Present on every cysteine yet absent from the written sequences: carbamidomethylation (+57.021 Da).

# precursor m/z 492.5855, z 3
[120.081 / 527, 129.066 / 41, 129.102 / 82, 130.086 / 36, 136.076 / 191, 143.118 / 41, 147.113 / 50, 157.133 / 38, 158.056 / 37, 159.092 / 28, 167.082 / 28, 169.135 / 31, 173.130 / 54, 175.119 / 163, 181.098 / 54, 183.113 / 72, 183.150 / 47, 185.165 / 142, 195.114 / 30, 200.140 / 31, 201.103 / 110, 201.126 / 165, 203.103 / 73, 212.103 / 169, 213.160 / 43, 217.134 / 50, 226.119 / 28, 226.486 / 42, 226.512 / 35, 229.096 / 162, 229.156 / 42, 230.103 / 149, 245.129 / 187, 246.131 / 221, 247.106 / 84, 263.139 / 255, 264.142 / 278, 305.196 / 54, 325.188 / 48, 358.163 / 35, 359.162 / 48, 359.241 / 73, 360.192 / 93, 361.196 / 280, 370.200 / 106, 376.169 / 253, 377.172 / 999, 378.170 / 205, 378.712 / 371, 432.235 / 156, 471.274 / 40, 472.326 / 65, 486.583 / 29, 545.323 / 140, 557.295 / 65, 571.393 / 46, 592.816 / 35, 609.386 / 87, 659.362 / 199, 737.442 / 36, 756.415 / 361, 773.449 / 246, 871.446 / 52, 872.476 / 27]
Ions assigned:
- imm F, 120.081
- imm Y, 136.076
- y1, 175.119
- y5^2, 305.196
- y3, 359.241
- y8^2, 471.274
- y4, 472.326
- precursor-H2O^3, 486.583
- y10^2, 557.295
- y11^2, 592.816
- y5, 609.386
- y6, 737.442
Candidates, best first:
1. QYAGDGFQHLALR, almost certain, 99%
Modified residues: none
Chemical formula: C66H98N20O19
Theoretical neutral mass: 1474.7317 Da
Error: +2.0 ppm
Bond coverage: 8 of 12
From protein: Bifunctional phosphoribosylaminoimidazolecarboxamide formyltransferase/IMP cyclohydrolase (ADE17, A0ABP0BM50)
Position in protein: 194-206
Measured neutral mass: 1474.735 Da
Stretches of unproven order: Q1-Y2, G4-D5, G6-F7, A11-L12

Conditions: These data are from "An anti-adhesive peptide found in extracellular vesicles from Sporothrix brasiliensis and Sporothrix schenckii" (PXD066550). The origin of the sample is Sporothrix sp. Digestion of the proteins employed trypsin. Spectra were acquired by HCD fragmentation; the instrument was Orbitrap Exploris 480.